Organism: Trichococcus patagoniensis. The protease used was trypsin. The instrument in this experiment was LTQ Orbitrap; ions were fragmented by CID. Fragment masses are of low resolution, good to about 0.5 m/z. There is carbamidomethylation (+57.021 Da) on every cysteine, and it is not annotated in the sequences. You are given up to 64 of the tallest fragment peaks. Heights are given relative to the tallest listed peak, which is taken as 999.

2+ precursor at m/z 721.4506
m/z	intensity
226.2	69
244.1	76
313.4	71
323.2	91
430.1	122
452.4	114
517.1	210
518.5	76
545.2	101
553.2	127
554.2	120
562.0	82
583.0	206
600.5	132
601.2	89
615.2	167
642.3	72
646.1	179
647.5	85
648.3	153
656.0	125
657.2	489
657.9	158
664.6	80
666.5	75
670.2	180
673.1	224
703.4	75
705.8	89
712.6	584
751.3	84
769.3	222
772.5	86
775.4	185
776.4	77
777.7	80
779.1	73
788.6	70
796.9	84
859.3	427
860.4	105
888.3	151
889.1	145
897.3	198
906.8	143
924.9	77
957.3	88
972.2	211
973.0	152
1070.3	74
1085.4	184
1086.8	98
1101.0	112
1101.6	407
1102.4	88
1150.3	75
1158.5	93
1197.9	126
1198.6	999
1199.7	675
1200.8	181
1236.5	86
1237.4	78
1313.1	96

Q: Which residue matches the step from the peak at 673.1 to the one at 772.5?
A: The two peaks differ by 99.4; this matches valine (V), residue mass 99.1.

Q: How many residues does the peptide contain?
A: Its length is 13 residues.

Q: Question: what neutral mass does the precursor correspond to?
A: From (m/z − 1.00728) × 2 we get 1440.887 Da.

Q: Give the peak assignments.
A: {"y2 +PK": 244.1, "y5 +GML": 545.2, "y6 +K": 673.1, "y7 +V": 772.5, "y8 +S": 859.3, "y8²⁺": 430.1, "y9 +L": 972.2, "y10 +E": 1101.6, "y12²⁺ +LV": 657.2, "b5": 583.0, "b6 +S": 670.2, "b7 +V": 769.3, "b8 +K": 897.3, "b10 +GM": 1085.4, "b11 +L": 1198.6, "b3-H2O": 323.2, "b7-H2O": 751.3, "a6": 642.3, "b12²⁺ or y12-H2O²⁺": 648.3, "p-H2O²⁺": 712.6, "y8 M+1": 860.4, "y9 M+1": 973.0, "y10 M+1": 1102.4, "b11 M+1": 1199.7}

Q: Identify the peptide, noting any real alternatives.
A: KLVELSVKGMLPK (0.99)

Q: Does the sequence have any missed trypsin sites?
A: Missed cleavages: 2; C-terminal to K1 and K8.

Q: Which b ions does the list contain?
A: b5, b6, b7, b8, b10 and b11.

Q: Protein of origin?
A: Large ribosomal subunit protein uL13 (rplM, A0A2T5IHD5), residues 100 to 112.

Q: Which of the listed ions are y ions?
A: y2, y5, y6, y7, y8, y9, y10 and y12.